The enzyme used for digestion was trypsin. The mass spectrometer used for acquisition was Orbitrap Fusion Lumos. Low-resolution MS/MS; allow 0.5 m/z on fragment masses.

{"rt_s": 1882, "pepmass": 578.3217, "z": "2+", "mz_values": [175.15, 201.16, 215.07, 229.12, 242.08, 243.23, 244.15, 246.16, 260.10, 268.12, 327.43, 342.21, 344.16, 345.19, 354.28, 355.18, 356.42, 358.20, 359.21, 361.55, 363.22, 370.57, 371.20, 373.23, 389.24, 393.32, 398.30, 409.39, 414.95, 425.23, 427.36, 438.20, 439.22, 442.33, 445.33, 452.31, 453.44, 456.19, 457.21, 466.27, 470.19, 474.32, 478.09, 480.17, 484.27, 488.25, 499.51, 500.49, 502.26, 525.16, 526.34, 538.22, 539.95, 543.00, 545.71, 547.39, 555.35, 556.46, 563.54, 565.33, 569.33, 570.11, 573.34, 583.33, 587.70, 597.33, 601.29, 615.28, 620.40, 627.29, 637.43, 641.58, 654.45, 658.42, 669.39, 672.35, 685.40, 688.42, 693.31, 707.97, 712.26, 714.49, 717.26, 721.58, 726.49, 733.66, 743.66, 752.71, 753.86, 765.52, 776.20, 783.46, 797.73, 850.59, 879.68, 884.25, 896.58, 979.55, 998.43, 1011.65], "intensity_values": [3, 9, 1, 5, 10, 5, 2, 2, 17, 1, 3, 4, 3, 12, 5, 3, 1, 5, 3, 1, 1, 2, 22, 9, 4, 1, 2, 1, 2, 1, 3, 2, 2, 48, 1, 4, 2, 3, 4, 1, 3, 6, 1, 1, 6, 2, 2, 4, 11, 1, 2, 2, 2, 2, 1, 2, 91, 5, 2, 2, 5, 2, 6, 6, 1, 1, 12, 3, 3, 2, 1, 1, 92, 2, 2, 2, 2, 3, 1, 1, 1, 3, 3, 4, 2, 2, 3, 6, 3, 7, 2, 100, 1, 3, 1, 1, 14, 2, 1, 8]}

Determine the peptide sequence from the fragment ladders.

Converting the precursor at m/z 578.3217 (2+) to neutral mass gives 1154.629 Da.

y series read C-terminus first; origin at water plus a proton (19.018):
y1 175.15: +156.13 = R
y3 371.20: +196.05 = a gap that may be P + V (this step gives no order)
y4 442.33: +71.13 = A
y5 555.35: +113.02 = L/I
y6 654.45: +99.10 = V
y7 783.46: +129.01 = E
y8 896.58: +113.12 = L/I
y9 1011.65: +115.07 = D
From the last y ion up to MH+: 143.99 = a gap that may be G + S (this step gives no order)

In the b series, reading runs from the N-terminus and begins at a proton (1.007):
b? 260.10: +259.09 = a gap that may be C(+57.02) + V, or K/Q + M (this step gives no order)
b? 373.23: +113.13 = L/I
b? 502.26: +129.03 = E
b? 601.29: +99.03 = V
b? 714.49: +113.20 = L/I

Putting the steps together: [143.99]DLEVLA[196.05]R. This is not a full sequence. L is written for L/I.

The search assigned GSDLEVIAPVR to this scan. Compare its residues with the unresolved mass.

GS accounts for the 143.99 gap (calc. 144.053).
PV accounts for the 196.05 gap (calc. 196.121).
Calculated mass 1154.630 Da; observed 1154.629 Da.

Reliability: confident
Explained peaks: y1+ 175.15 | b3-H2O+ 242.08 | b3+ 260.10 | a4+ 345.19 | y3-NH3+ 354.28 | y3+ 371.20 | b4+ 373.23 | y4+ 442.33 | b5-H2O+ 484.27 | b5+ 502.26 | y5+ 555.35 | y5+ 13C 556.46 | p-H2O++ 569.33 | a6+ 573.34 | b6-H2O+ 583.33 | b6+ 601.29 | y6+ 654.45 | b7+ 714.49 | y7-H2O+ 765.52 | y7+ 783.46 | y8+ 896.58 | y9+ 1011.65